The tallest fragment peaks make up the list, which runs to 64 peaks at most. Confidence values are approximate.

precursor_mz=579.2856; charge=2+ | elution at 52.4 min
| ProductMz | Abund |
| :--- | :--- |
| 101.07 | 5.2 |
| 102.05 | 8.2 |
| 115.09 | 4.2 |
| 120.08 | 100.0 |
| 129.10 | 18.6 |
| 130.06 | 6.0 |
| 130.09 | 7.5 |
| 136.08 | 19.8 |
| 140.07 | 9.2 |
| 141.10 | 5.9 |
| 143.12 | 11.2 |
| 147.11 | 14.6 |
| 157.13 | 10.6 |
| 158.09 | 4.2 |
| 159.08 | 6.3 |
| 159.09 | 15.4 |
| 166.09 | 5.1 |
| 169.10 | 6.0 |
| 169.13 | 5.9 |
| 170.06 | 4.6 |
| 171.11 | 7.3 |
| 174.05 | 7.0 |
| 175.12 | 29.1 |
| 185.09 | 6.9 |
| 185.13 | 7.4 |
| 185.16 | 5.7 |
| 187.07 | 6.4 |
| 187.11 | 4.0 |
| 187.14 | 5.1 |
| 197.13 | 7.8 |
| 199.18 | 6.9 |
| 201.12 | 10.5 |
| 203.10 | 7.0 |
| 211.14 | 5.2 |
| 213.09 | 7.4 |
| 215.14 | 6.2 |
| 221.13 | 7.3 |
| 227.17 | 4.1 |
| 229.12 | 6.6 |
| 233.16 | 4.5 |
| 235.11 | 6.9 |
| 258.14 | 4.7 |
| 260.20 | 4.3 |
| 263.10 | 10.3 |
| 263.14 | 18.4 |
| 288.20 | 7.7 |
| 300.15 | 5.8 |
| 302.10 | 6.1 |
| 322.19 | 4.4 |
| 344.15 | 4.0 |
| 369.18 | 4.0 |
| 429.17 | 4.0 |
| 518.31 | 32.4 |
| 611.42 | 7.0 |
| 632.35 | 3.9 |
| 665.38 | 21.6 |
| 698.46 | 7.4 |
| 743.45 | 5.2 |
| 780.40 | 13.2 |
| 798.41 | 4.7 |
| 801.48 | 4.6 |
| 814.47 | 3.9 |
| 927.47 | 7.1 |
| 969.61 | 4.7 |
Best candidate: ETFDFPVFR (0.99)
PTMs: none
Theoretical neutral mass: 1156.5553 Da
Bond coverage: 6 of 8
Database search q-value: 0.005
Observed mass: 1156.557 Da
Residues the ladder does not order: E1-T2, P6-V7
Assignments:
mz,ion
175.12,y_1
322.19,y_2
518.31,y_4
665.38,y_5
780.40,y_6
927.47,y_7
158.09,y_1-NH3
213.09,b_2-H2O
102.05,a_1
203.10,a_2
120.08,imm F

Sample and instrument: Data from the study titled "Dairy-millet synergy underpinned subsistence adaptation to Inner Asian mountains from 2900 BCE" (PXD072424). Digest: trypsin. Mass spectrometer: Q Exactive HF.